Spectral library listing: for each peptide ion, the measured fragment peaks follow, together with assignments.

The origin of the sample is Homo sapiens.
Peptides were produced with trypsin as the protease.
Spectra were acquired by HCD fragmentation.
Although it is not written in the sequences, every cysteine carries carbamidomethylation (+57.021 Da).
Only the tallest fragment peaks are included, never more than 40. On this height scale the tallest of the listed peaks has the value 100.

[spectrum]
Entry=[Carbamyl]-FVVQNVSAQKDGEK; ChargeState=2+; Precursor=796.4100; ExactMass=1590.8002
        Mass  rel_int [%]          Ion
     120.081           23        imm F
     129.102           24       y1-H2O
     130.085            9       y1-NH3
     136.076           18
     147.113           19           y1
     163.086           37           a1
     191.081          100           b1
     219.148            9
     228.134           12  internal VQ
     240.134            7
     243.108            8  internal QN
     247.144           15
     262.154            7           a2
     290.149           82           b2
     307.142           22
     333.176           13           y3
     342.177           11 internal VQN
     343.206            8
     389.218           20           b3
     448.204           11           y4
     454.211            7
     455.214            9
     530.257            7
     570.243            9
     576.302           17           y5
     593.791           11    y11-NH3++
     701.373            7        y13++
     704.353            8           y6
     733.347            8
     775.392           12           y7
     836.397           13
     862.425           42           y8
     935.472           11
     961.498           16           y9
    1057.511            9      y10-H2O
    1074.526           18
    1075.534           34          y10
    1186.573           18      y11-NH3
    1203.587           14          y11
    1302.676           11          y12
Match probability: 99%